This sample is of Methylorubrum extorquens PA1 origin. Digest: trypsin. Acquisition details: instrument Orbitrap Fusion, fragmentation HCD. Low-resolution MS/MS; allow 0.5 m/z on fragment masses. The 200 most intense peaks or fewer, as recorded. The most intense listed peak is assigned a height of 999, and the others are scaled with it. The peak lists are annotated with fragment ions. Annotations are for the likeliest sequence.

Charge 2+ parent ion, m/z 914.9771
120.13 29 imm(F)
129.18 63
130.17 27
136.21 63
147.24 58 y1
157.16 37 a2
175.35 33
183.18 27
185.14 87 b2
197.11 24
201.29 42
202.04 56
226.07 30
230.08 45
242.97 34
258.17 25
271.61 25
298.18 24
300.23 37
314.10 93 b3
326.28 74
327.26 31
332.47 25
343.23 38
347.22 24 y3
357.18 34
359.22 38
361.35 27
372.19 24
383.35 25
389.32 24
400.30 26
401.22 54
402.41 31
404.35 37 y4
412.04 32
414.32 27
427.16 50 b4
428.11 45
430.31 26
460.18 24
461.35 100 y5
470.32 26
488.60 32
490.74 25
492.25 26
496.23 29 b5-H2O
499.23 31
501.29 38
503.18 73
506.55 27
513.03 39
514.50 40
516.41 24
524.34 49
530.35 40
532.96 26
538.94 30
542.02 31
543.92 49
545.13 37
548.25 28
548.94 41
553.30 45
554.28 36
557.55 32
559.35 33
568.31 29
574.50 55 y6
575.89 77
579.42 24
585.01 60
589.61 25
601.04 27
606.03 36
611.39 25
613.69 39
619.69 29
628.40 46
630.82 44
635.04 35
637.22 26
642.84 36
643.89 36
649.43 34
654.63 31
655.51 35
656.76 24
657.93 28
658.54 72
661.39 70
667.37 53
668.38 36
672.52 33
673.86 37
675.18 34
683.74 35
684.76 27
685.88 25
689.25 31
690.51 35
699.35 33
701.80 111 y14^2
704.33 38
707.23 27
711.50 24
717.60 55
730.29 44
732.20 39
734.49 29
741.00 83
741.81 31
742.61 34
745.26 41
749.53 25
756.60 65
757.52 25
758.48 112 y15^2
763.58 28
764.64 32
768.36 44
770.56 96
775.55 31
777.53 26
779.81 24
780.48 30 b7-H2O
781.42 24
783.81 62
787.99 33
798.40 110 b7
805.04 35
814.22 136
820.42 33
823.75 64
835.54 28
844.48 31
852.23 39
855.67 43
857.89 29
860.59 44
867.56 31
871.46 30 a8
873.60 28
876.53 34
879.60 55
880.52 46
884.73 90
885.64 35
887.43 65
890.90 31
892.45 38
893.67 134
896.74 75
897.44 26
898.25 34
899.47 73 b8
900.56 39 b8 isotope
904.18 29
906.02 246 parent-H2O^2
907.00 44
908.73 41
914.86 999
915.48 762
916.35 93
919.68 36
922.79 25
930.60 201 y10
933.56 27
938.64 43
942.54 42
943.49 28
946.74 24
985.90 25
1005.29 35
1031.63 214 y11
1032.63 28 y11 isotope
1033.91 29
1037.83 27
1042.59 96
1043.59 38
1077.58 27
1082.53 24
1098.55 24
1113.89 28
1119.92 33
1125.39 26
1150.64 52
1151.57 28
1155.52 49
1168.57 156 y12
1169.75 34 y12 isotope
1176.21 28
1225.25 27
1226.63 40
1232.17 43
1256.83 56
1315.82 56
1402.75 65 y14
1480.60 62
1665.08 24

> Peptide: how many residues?
Length: 18 residues.

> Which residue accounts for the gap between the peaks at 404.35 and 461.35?
The residue matching the gap of 57.00 is glycine (G), residue mass 57.02.

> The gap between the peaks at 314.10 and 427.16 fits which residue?
A difference of 113.06 is observed; it matches leucine or isoleucine (L/I), residue mass 113.08.

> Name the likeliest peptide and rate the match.
AIELSFHTGPDSIGGSLK, 99%

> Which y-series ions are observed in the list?
y1, y3, y4, y5, y6, y10, y11, y12, y14 and y15.

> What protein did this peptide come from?
Protease (pqqE, Q49145), residues 604 to 621; number of other genes with the same peptide: 2.

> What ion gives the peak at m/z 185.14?
m/z 185.14 = b2; the first 2 residues (AI), charge 1+.